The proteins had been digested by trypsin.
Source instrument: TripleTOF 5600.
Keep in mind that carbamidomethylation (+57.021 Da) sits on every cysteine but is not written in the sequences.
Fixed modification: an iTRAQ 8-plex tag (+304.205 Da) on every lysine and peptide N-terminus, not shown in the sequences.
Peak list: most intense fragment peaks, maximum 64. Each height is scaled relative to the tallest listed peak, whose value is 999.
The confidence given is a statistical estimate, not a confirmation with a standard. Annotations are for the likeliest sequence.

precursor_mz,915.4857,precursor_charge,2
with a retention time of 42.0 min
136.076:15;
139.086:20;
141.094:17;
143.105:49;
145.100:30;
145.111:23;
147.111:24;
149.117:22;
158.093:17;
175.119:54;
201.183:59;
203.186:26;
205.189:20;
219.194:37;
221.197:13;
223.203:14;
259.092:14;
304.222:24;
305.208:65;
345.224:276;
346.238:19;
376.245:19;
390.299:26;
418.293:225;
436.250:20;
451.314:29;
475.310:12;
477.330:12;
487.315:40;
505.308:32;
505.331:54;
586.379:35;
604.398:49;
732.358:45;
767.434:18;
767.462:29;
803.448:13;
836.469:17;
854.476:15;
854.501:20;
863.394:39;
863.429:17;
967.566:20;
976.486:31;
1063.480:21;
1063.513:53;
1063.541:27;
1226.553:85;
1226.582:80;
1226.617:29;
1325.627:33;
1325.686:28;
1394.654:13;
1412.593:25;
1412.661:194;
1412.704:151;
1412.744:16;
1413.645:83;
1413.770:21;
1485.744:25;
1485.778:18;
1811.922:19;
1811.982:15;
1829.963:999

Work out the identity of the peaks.
175.119  y1 +R
345.224  y3 +GL
732.358  y8
863.394  y9 +M
976.486  y10 +I
1063.513  y11 +S
1226.582  y12 +Y
1325.627  y13 +V
1412.704  y14 +S
418.293  b1 +I
505.331  b2 +S
604.398  b3 +V
767.462  b4 +Y
854.501  b5 +S
967.566  b6 +I
1485.744  b12
158.093  y1-NH3
1394.654  y14-H2O
487.315  b2-H2O
586.379  b3-H2O
836.469  b5-H2O
390.299  a1
477.330  a2
1829.963  precursor
136.076  imm. Y

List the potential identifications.
ISVYSIMGGSADGLR
Assignment confidence: 99%
Could also be: nothing close

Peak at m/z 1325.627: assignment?
The peak at m/z 1325.627 is the ion y13, which here means the last 13 residues (VYSIMGGSADGLR), charge 1+.